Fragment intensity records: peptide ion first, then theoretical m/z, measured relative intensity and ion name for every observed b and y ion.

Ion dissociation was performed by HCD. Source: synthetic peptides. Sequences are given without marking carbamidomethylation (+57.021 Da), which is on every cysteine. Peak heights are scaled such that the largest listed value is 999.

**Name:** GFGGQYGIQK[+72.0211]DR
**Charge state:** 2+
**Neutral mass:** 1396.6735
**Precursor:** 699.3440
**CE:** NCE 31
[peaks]
175.119 (452) "y(1)"
205.097 (258) "b(2)"
262.119 (168) "b(3)"
290.146 (170) "y(2)"
319.140 (80) "b(4)"
394.717 (17) "y(6)²⁺"
447.199 (90) "b(5)"
476.248 (60) "y(7)²⁺"
490.262 (317) "y(3)"
540.278 (43) "y(8)²⁺"
597.299 (19) "y(10)²⁺"
610.262 (40) "b(6)"
618.321 (641) "y(4)"
670.833 (13) "y(11)²⁺"
731.405 (143) "y(5)"
788.426 (999) "y(6)"
951.489 (855) "y(7)"
1079.548 (82) "y(8)"
1136.569 (98) "y(9)"
1193.591 (308) "y(10)"
$$$$

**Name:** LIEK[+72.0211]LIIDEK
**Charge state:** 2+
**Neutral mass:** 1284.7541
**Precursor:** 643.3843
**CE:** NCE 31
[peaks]
147.113 (413) "y(1)"
227.175 (860) "b(2)"
276.155 (590) "y(2)"
356.218 (151) "b(3)"
391.182 (573) "y(3)"
465.779 (66) "y(7)²⁺"
504.266 (607) "y(4)"
530.300 (75) "y(8)²⁺"
556.334 (556) "b(4)"
570.332 (17) "b(9)²⁺"
586.842 (17) "y(9)²⁺"
617.350 (587) "y(5)"
669.418 (221) "b(5)"
730.435 (585) "y(6)"
782.502 (34) "b(6)"
930.551 (359) "y(7)"
1010.613 (6) "b(8)"
1059.593 (999) "y(8)"
1172.677 (117) "y(9)"
$$$$

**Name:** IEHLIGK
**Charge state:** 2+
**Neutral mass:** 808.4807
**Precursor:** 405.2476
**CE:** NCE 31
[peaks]
147.113 (999) "y(1)"
204.134 (341) "y(2)"
243.134 (237) "b(2)"
247.142 (10) "b(4)²⁺"
284.184 (480) "y(5)²⁺"
317.218 (216) "y(3)"
348.706 (80) "y(6)²⁺"
380.193 (432) "b(3)"
430.302 (233) "y(4)"
493.277 (241) "b(4)"
567.361 (478) "y(5)"
606.361 (49) "b(5)"
663.382 (51) "b(6)"
696.404 (340) "y(6)"
$$$$

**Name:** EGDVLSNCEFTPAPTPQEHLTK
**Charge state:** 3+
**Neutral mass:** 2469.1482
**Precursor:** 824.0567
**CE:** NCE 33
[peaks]
147.113 (119) "y(1)"
187.071 (15) "b(2)"
248.160 (75) "y(2)"
302.098 (273) "b(3)"
361.245 (34) "y(3)"
401.167 (83) "b(4)"
426.732 (246) "y(7)²⁺"
498.303 (100) "y(4)"
514.251 (58) "b(5)"
525.783 (232) "y(9)²⁺"
561.301 (44) "y(10)²⁺"
601.283 (21) "b(6)"
609.828 (114) "y(11)²⁺"
627.346 (91) "y(5)"
660.351 (60) "y(12)²⁺"
755.405 (54) "y(6)"
852.457 (727) "y(7)"
953.505 (75) "y(8)"
978.960 (70) "y(17)²⁺"
1004.399 (63) "b(9)"
1035.502 (37) "y(18)²⁺"
1050.558 (702) "y(9)"
1121.595 (133) "y(10)"
1151.467 (31) "b(10)"
1218.648 (999) "y(11)"
1252.515 (17) "b(11)"
1319.695 (147) "y(12)"
1466.764 (83) "y(13)"
1595.806 (29) "y(14)"
$$$$

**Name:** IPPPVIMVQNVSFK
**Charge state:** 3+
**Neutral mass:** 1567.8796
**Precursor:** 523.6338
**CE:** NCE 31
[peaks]
147.113 (758) "y(1)"
381.213 (143) "y(3)"
405.250 (91) "b(4)"
480.282 (214) "y(4)"
504.318 (999) "b(5)"
594.325 (713) "y(5)"
617.402 (474) "b(6)"
679.879 (230) "y(12)²⁺"
722.383 (675) "y(6)"
748.443 (417) "b(7)"
821.452 (439) "y(7)"
847.511 (73) "b(8)"
1065.576 (161) "y(9)"
1261.697 (280) "y(11)"
$$$$

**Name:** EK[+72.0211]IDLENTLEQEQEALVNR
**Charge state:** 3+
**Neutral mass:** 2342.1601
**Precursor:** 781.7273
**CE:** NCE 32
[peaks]
175.119 (350) "y(1)"
289.162 (975) "y(2)"
330.166 (357) "b(2)"
351.201 (14) "y(6)²⁺"
388.230 (999) "y(3)"
443.250 (514) "b(3)"
501.314 (443) "y(4)"
508.251 (192) "b(8)²⁺"
558.277 (168) "b(4)"
572.352 (780) "y(5)"
664.844 (58) "y(11)²⁺"
671.361 (330) "b(5)"
701.394 (729) "y(6)"
772.389 (13) "y(13)²⁺"
800.404 (151) "b(6)"
829.453 (931) "y(7)"
886.415 (165) "b(14)²⁺"
914.447 (212) "b(7)"
958.495 (786) "y(8)"
978.476 (15) "b(16)²⁺"
1015.494 (451) "b(8)"
1086.554 (722) "y(9)"
1128.578 (98) "b(9)"
1215.596 (697) "y(10)"
1257.621 (60) "b(10)"
1328.680 (154) "y(11)"
$$$$

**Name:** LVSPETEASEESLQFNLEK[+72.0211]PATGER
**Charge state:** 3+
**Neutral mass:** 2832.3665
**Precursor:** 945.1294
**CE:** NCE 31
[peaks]
175.119 (903) "y(1)"
181.095 (39) "y(3)²⁺"
213.160 (181) "b(2)"
300.192 (104) "b(3)"
361.183 (230) "y(3)"
462.231 (97) "y(4)"
480.243 (54) "y(8)²⁺"
526.287 (87) "b(5)"
533.268 (102) "y(5)"
536.785 (10) "y(9)²⁺"
630.321 (999) "y(6)"
756.377 (57) "b(7)"
827.415 (90) "b(8)"
830.437 (466) "y(7)"
831.428 (354) "y(14)²⁺"
914.447 (131) "b(9)"
959.479 (368) "y(8)"
960.471 (104) "y(16)²⁺"
1043.489 (55) "b(10)"
1072.563 (201) "y(9)"
1102.534 (30) "b(19)²⁺"
1154.551 (89) "y(20)²⁺"
1172.532 (31) "b(11)"
1186.606 (219) "y(10)"
1259.564 (79) "b(12)"
1267.598 (73) "y(22)²⁺"
1333.675 (204) "y(11)"
1372.648 (35) "b(13)"
1461.733 (111) "y(12)"
1647.775 (13) "b(15)"
$$$$

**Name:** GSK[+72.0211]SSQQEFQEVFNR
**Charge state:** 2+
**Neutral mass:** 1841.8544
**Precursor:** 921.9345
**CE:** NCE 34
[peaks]
175.119 (999) "y(1)"
345.177 (219) "b(3)"
436.230 (240) "y(3)"
664.341 (215) "y(5)"
939.468 (361) "y(7)"
1068.511 (290) "y(8)"
1196.569 (407) "y(9)"
1411.660 (253) "y(11)"
1498.692 (287) "y(12)"
$$$$

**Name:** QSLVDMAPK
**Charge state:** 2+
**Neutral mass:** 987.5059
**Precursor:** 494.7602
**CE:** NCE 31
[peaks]
147.113 (202) "y(1)"
216.098 (232) "b(2)"
244.166 (999) "y(2)"
315.203 (182) "y(3)"
330.673 (11) "y(6)²⁺"
428.250 (7) "b(4)"
446.243 (264) "y(4)"
543.277 (28) "b(5)"
561.270 (542) "y(5)"
660.339 (250) "y(6)"
674.318 (2) "b(6)"
773.423 (163) "y(7)"
860.455 (76) "y(8)"
$$$$

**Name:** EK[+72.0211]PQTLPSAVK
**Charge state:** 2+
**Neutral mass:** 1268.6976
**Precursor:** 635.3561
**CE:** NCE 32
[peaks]
147.113 (100) "y(1)"
246.181 (29) "y(2)"
251.155 (10) "y(5)²⁺"
317.218 (20) "y(3)"
330.166 (319) "b(2)"
404.250 (25) "y(4)"
427.219 (11) "b(3)"
470.777 (647) "y(9)²⁺"
477.251 (4) "b(8)²⁺"
501.303 (425) "y(5)"
555.277 (6) "b(4)"
562.303 (3) "b(10)²⁺"
570.835 (39) "y(10)²⁺"
614.387 (93) "y(6)"
656.325 (3) "b(5)"
715.435 (208) "y(7)"
769.409 (5) "b(6)"
843.493 (72) "y(8)"
866.462 (2) "b(7)"
940.546 (999) "y(9)"
1140.662 (3) "y(10)"
$$$$

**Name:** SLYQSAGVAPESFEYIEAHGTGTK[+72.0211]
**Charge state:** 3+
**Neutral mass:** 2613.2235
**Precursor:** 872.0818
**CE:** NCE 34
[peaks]
110.071 (277) "y(1)²⁺"
201.123 (788) "b(2)"
364.187 (252) "b(3)"
756.354 (229) "y(13)²⁺"
869.402 (999) "y(15)²⁺"
904.921 (446) "y(16)²⁺"
985.495 (621) "y(9)"
1148.558 (742) "y(10)"
1277.601 (605) "y(11)"
1424.669 (284) "y(12)"
1511.701 (329) "y(13)"
1640.744 (205) "y(14)"
1737.797 (702) "y(15)"
1808.834 (302) "y(16)"
$$$$

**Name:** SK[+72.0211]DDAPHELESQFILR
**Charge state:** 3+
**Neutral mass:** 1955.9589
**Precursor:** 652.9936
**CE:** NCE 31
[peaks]
175.119 (882) "y(1)"
288.155 (818) "b(2)"
288.203 (952) "y(2)"
295.127 (198) "b(5)²⁺"
401.287 (220) "y(3)"
403.182 (165) "b(3)"
412.183 (173) "b(7)²⁺"
476.704 (103) "b(8)²⁺"
518.209 (37) "b(4)"
548.355 (428) "y(4)"
589.246 (88) "b(5)"
597.767 (34) "b(10)²⁺"
636.341 (326) "y(10)²⁺"
676.414 (140) "y(5)"
684.867 (786) "y(11)²⁺"
720.386 (188) "y(12)²⁺"
763.446 (697) "y(6)"
777.899 (169) "y(13)²⁺"
778.847 (67) "b(13)²⁺"
835.413 (999) "y(14)²⁺"
892.489 (461) "y(7)"
935.471 (76) "y(15)²⁺"
952.401 (36) "b(8)"
1005.573 (530) "y(8)"
1065.485 (19) "b(9)"
1134.615 (748) "y(9)"
1271.674 (214) "y(10)"
1439.764 (34) "y(12)"
$$$$

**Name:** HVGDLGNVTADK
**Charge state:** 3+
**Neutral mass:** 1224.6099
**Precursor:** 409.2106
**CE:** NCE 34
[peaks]
147.113 (330) "y(1)"
167.092 (8) "y(3)²⁺"
217.616 (9) "y(4)²⁺"
237.135 (462) "b(2)"
262.140 (408) "y(2)"
290.148 (23) "b(6)²⁺"
294.156 (72) "b(3)"
333.177 (324) "y(3)"
409.183 (999) "b(4)"
409.224 (105) "y(8)²⁺"
434.225 (516) "y(4)"
482.746 (9) "b(10)²⁺"
522.267 (164) "b(5)"
533.293 (101) "y(5)"
579.289 (186) "b(6)"
647.336 (36) "y(6)"
693.331 (216) "b(7)"
704.357 (29) "y(7)"
$$$$

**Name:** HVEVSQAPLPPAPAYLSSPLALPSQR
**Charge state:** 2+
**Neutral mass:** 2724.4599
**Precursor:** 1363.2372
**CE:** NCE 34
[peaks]
175.119 (178) "y(1)"
237.135 (556) "b(2)"
366.177 (405) "b(3)"
390.210 (44) "y(3)"
465.246 (444) "b(4)"
487.262 (481) "y(4)"
552.278 (182) "b(5)"
600.346 (129) "y(5)"
671.383 (95) "y(6)"
680.336 (346) "b(6)"
751.373 (999) "b(7)"
848.426 (130) "b(8)"
881.520 (178) "y(8)"
882.986 (252) "y(17)²⁺"
961.510 (559) "b(9)"
968.552 (105) "y(9)"
1055.584 (103) "y(10)"
1168.668 (90) "y(11)"
1226.653 (103) "b(12)"
1499.822 (342) "y(14)"
1570.859 (64) "y(15)"
1667.911 (167) "y(16)"
1764.964 (845) "y(17)"
1878.048 (296) "y(18)"
1975.101 (443) "y(19)"
$$$$